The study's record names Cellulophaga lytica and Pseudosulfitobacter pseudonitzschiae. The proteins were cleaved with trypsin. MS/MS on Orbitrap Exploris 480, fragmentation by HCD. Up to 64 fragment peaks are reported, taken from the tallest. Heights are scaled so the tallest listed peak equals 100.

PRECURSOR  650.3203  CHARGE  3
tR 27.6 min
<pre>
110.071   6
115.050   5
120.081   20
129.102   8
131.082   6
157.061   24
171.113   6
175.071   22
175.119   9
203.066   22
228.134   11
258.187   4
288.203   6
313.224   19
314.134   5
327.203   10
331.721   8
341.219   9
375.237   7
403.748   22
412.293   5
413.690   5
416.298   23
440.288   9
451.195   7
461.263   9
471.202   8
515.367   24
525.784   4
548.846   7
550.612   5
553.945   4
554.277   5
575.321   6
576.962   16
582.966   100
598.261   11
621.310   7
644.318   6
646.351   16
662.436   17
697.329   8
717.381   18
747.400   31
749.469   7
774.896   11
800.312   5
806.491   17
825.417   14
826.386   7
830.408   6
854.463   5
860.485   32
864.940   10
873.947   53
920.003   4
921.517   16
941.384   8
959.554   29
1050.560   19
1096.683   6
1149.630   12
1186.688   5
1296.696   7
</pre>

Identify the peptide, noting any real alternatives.
SDPTDHFVEDGSFVKIR
ID confidence: very high, 99%

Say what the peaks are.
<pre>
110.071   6 [H immonium]
115.050   5 [none]
120.081   20 [F immonium]
129.102   8 [none]
131.082   6 [none]
157.061   24 [none]
171.113   6 [none]
175.071   22 [a2]
175.119   9 [y1]
203.066   22 [b2]
228.134   11 [none]
258.187   4 [y4^2]
288.203   6 [y2]
313.224   19 [none]
314.134   5 [DPT internal]
327.203   10 [none]
331.721   8 [y5^2]
341.219   9 [none]
375.237   7 [y6^2]
403.748   22 [y7^2]
412.293   5 [none]
413.690   5 [none]
416.298   23 [y3]
440.288   9 [none]
451.195   7 [PTDH internal]
461.263   9 [y8^2]
471.202   8 [none]
515.367   24 [y4]
525.784   4 [y9^2]
548.846   7 [none]
550.612   5 [y14^3]
553.945   4 [none]
554.277   5 [none]
575.321   6 [y10^2]
576.962   16 [none]
582.966   100 [y15^3]
598.261   11 [PTDHF internal]
621.310   7 [y16^3]
644.318   6 [parent-18^3]
646.351   16 [none]
662.436   17 [y5]
697.329   8 [PTDHFV internal]
717.381   18 [y12^2]
747.400   31 [none]
749.469   7 [y6]
774.896   11 [y13^2]
800.312   5 [none]
806.491   17 [y7]
825.417   14 [y14^2]
826.386   7 [none]
830.408   6 [none]
854.463   5 [none]
860.485   32 [none]
864.940   10 [y15-18^2]
873.947   53 [y15^2]
920.003   4 [none]
921.517   16 [y8]
941.384   8 [none]
959.554   29 [none]
1050.560   19 [y9]
1096.683   6 [none]
1149.630   12 [y10]
1186.688   5 [none]
1296.696   7 [y11]
</pre>